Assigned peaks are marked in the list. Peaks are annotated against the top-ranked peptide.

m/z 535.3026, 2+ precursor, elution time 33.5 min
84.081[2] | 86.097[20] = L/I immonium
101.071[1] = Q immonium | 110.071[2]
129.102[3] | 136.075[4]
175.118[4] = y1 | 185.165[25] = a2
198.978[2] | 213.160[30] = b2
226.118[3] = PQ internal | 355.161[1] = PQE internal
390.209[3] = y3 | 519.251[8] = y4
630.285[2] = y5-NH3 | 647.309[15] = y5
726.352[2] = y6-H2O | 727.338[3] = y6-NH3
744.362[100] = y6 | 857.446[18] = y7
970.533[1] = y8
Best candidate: VLLPQESQR
Probability correct: 99%
Modified residues: none
Molecular formula: C46H80N14O15
Order not fixed by the main ion series: S7-Q8

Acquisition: The sample is from Schistosoma mansoni. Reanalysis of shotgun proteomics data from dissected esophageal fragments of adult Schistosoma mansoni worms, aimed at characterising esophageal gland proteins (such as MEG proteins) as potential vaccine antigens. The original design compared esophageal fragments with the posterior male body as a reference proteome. Enzymatic digestion was performed using trypsin. Recorded on Q Exactive HF.